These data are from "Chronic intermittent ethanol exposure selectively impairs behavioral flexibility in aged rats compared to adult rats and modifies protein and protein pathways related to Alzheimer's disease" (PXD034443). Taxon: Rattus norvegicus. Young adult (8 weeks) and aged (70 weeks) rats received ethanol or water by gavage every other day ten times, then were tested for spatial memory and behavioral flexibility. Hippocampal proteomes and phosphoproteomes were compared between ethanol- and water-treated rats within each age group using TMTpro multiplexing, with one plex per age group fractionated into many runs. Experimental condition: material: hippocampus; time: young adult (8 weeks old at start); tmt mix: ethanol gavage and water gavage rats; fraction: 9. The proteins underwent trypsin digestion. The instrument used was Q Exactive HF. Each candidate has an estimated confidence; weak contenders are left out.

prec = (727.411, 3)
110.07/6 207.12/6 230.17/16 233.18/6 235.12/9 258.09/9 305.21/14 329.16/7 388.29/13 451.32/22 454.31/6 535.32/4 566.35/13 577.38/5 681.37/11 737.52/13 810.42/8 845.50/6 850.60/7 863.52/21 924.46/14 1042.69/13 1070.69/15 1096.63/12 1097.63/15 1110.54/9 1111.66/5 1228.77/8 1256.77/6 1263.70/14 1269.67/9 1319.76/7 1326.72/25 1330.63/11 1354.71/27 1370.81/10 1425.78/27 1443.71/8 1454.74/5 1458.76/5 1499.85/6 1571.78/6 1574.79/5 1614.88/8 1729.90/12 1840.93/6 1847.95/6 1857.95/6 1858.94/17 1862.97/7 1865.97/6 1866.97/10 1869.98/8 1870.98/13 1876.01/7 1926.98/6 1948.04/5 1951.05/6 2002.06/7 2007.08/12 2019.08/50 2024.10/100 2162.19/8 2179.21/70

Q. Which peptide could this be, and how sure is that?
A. (tmtpro)-K(tmtpro)IGYWNEDDK(tmtpro)
Match probability: 99%

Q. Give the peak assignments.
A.
m/z 305.21: whole tag
m/z 451.32: y1
m/z 454.31: b3 2+
m/z 566.35: y2
m/z 681.37: y3
m/z 737.52: b1
m/z 810.42: y4
m/z 850.60: b2
m/z 924.46: y5
m/z 1042.69: a4
m/z 1070.69: b4
m/z 1110.54: y6
m/z 1228.77: a5
m/z 1256.77: b5
m/z 1330.63: y8
m/z 1370.81: b6
m/z 1443.71: y9
m/z 1499.85: b7
m/z 1614.88: b8
m/z 1729.90: b9

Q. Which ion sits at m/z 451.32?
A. At m/z 451.32: y1, corresponding to the last residue (K), charge 1+.